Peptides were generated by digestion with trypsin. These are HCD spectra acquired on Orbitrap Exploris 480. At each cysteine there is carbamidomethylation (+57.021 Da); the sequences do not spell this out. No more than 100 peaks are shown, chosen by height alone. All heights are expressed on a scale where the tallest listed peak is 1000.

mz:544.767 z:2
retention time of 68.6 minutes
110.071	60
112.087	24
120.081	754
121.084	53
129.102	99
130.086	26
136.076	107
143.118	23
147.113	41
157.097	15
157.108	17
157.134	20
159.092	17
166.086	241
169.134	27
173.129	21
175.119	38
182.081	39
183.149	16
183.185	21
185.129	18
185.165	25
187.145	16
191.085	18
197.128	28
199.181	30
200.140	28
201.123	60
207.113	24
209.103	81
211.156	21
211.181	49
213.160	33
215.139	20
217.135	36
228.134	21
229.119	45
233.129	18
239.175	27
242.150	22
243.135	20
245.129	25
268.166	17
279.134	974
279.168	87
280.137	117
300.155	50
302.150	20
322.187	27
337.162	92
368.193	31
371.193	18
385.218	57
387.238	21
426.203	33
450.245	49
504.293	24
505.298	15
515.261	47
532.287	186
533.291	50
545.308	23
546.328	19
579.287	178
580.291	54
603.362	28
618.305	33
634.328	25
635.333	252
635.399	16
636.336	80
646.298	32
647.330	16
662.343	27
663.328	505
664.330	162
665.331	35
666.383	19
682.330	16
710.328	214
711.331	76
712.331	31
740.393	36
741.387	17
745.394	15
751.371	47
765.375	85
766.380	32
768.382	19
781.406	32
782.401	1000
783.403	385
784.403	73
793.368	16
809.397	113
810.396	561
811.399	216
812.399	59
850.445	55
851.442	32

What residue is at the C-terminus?
Tyrosine [Y].

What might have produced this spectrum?
1) RVEFMFPY, probability 0.98

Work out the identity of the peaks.
182.081 y1; 279.134 y2; 426.203 y3; 385.218 b3; 532.287 b4; 663.328 b5; 810.396 b6; 368.193 b3-NH3; 515.261 b4-NH3; 646.298 b5-NH3; 793.368 b6-NH3; 504.293 a4; 635.333 a5; 782.401 a6; 201.123 int. VE-CO; 217.135 int. FP-CO; 229.119 int. VE; 245.129 int. FP; 112.087 imm. R-NH3; 120.081 imm. F; 136.076 imm. Y; 121.084 imm. F isotope; 280.137 y2 isotope; 505.298 a4 isotope; 533.291 b4 isotope; 636.336 a5 isotope; 664.330 b5 isotope; 665.331 b5 2nd isotope; 783.403 a6 isotope; 784.403 a6 2nd isotope; 811.399 b6 isotope; 812.399 b6 2nd isotope

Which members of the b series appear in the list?
b3, b4, b5 and b6.

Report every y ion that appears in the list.
y1, y2 and y3.

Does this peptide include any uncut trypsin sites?
1 found, after R1.